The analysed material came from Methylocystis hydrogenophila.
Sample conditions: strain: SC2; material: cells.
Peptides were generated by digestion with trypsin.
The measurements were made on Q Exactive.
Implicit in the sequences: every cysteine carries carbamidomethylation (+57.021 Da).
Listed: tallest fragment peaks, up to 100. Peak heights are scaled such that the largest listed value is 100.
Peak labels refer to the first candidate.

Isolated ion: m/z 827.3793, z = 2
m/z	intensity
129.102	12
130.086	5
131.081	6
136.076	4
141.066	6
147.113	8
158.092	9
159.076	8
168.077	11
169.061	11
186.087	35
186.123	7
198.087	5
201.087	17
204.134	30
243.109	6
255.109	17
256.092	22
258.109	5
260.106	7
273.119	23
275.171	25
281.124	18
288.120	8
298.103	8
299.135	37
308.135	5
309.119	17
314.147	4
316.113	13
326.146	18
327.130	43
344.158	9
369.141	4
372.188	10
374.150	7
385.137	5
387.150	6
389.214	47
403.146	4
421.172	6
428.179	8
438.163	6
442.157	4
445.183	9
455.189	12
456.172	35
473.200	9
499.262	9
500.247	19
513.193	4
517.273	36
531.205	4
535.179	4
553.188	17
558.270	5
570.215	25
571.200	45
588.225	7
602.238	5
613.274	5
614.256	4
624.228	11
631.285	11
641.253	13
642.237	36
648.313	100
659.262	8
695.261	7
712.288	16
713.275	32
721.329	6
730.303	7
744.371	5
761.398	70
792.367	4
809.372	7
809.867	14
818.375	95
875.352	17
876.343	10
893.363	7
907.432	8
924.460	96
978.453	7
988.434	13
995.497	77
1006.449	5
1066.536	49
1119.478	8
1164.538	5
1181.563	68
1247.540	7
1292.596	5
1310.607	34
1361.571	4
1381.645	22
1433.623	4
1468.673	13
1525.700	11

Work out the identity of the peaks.
* 147.113 = y1+ +K
* 204.134 = y2+ +G
* 275.171 = y3+ +A
* 389.214 = y4+ +N
* 517.273 = y5+ +Q
* 648.313 = y6+ +M
* 761.398 = y7+ +I
* 924.460 = y8+ +Y
* 995.497 = y9+ +A
* 1066.536 = y10+ +A
* 1181.563 = y11+ +D
* 1310.607 = y12+ +E
* 1381.645 = y13+ +A
* 1468.673 = y14+ +S
* 1525.700 = y15+ +G
* 186.087 = b2+ +QG
* 273.119 = b3+ +S
* 344.158 = b4+ +A
* 473.200 = b5+ +E
* 588.225 = b6+ +D
* 659.262 = b7+ +A
* 730.303 = b8+ +A
* 893.363 = b9+ +Y
* 1006.449 = b10+ +I
* 129.102 = y1-H2O+
* 130.086 = y1-NH3+
* 186.123 = y2-H2O+
* 372.188 = y4-NH3+
* 500.247 = y5-NH3+
* 631.285 = y6-NH3+
* 744.371 = y7-NH3+
* 907.432 = y8-NH3+
* 1164.538 = y11-NH3+
* 1292.596 = y12-H2O+
* 168.077 = b2-H2O+
* 169.061 = b2-NH3+
* 255.109 = b3-H2O+
* 256.092 = b3-NH3+
* 326.146 = b4-H2O+
* 327.130 = b4-NH3+
* 455.189 = b5-H2O+
* 456.172 = b5-NH3+
* 570.215 = b6-H2O+
* 571.200 = b6-NH3+
* 641.253 = b7-H2O+
* 642.237 = b7-NH3+
* 712.288 = b8-H2O+
* 713.275 = b8-NH3+
* 875.352 = b9-H2O+
* 876.343 = b9-NH3+
* 988.434 = b10-H2O+
* 1119.478 = b11-H2O+
* 1247.540 = b12-H2O+
* 1361.571 = b13-H2O+
* 158.092 = a2+
* 978.453 = a10+
* 818.375 = p-H2O++
* 131.081 = internal-SA-CO
* 141.066 = internal-SA-H2O
* 159.076 = internal-SA
* 201.087 = internal-AE
* 243.109 = internal-QN
* 258.109 = internal-DAA
* 260.106 = internal-MQ
* 288.120 = internal-SAE
* 298.103 = internal-AED-H2O
* 314.147 = internal-QNA
* 316.113 = internal-AED
* 374.150 = internal-MQN
* 387.150 = internal-AEDA
* 403.146 = internal-SAED
* 421.172 = internal-DAAY
* 445.183 = internal-MQNA
* 136.076 = imm Y

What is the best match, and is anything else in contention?
QGSAEDAAYIMQNAGK (confidence 99%)

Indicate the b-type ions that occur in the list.
b2, b3, b4, b5, b6, b7, b8, b9 and b10.

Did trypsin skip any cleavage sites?
No, none.

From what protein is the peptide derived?
NAD(P) transhydrogenase subunit beta (F7D13_11045, A0ABX6EJF4, Methylocystis rosea), residues 294 to 309; number of other genes with the same peptide: 1.